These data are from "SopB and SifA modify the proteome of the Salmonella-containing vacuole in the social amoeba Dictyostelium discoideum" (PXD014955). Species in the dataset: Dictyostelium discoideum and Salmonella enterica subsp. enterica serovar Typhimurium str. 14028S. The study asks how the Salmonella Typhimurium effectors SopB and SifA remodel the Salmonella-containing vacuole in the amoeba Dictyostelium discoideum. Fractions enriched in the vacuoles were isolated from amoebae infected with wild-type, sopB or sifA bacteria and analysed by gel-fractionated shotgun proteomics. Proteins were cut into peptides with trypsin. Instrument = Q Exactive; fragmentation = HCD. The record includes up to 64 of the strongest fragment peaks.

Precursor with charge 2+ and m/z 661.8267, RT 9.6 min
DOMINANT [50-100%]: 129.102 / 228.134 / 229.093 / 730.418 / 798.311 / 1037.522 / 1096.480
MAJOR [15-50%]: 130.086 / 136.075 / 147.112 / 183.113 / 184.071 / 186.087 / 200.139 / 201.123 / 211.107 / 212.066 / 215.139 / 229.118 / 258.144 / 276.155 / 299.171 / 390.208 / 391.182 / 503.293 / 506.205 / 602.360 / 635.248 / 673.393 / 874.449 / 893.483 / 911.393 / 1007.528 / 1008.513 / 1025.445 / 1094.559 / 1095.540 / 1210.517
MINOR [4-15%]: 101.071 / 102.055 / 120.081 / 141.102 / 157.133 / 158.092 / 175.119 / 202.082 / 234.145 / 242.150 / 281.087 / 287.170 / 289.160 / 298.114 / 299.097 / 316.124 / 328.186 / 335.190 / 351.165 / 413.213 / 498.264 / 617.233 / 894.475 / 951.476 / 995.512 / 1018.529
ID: NNSNYGAVLTNR - 99%
Molecular formula: C54H87N19O20 | Calculated mass: 1321.6375 Da | Precursor error: +1.0 ppm | Intensity explained: 36% | Bonds covered: 10 of 11 | From protein: Myosin heavy chain kinase A (mhkA, P42527) | Protein positions: 723-734 | Species: Dictyostelium discoideum | Order not shown by the fragments: none
Assigned peaks: [(136.075, "imm Y"), (158.092, "y1-17"), (175.119, "y1"), (212.066, "b2-17"), (229.093, "b2"), (289.160, "y2"), (298.114, "b3-18"), (299.097, "b3-17"), (316.124, "b3"), (390.208, "y3"), (503.293, "y4"), (602.360, "y5"), (673.393, "y6"), (730.418, "y7"), (893.483, "y8"), (1007.528, "y9"), (1094.559, "y10")]
Probably co-isolated: INANLYEDDEK, 2+, precursor 662.30. Ions: y1 147.112, b2 228.134, y2 276.155, b3 299.171, y3 391.182, b4 413.213, y4 506.205, y5 635.248, y6 798.311, y7 911.393, y8 1025.445, y9 1096.480, y10 1210.517